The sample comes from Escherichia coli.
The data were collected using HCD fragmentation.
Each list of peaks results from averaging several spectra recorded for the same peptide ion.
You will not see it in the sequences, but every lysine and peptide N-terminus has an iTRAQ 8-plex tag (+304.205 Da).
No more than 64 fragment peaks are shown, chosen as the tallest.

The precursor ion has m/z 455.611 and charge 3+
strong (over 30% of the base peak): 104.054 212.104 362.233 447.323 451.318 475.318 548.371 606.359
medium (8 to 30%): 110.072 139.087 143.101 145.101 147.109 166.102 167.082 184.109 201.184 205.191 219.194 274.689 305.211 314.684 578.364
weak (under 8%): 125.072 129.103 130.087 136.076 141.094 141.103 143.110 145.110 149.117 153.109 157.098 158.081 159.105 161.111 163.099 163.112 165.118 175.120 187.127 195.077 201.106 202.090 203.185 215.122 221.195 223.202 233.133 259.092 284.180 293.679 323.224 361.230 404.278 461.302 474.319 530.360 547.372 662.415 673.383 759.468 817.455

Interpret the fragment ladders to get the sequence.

The precursor, m/z 455.611 with charge state 3+, has neutral mass 1363.811 Da.

From a start of water plus a proton (19.018), the y ions read from the C-terminal end:
y1 451.318: +432.300 = K(+304.21)
y2 548.371: +97.053 = P
y3 662.415: +114.044 = N
y4 759.468: +97.053 = P
The last y ion falls 605.35 short of MH+, which corresponds to an unassigned stretch

b series (read from the N-terminus; start 1.007, a proton):
b1 362.233: +361.226 = G with the terminal +304.21
b2 475.318: +113.085 = L/I
b3 606.359: +131.041 = M
b5 817.455: +211.096 = maybe N + P; order not shown
Remaining mass between the last b ion and MH+ - H2O: 529.35 = maybe K(+304.21) + P; order not shown

Result: GLMPNPK, 1363.811 Da (calculated). Telling L from I takes more than these masses.

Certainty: almost certain, 99%
Peak annotations: 104.054 -> imm M; 184.109 -> internal PN-CO; 212.104 -> internal PN; 274.689 -> y2^2; 305.211 -> tag ion; 362.233 -> b1; 447.323 -> a2; 451.318 -> y1; 475.318 -> b2; 530.360 -> y2-H2O; 548.371 -> y2; 578.364 -> a3; 606.359 -> b3; 662.415 -> y3; 759.468 -> y4; 817.455 -> b5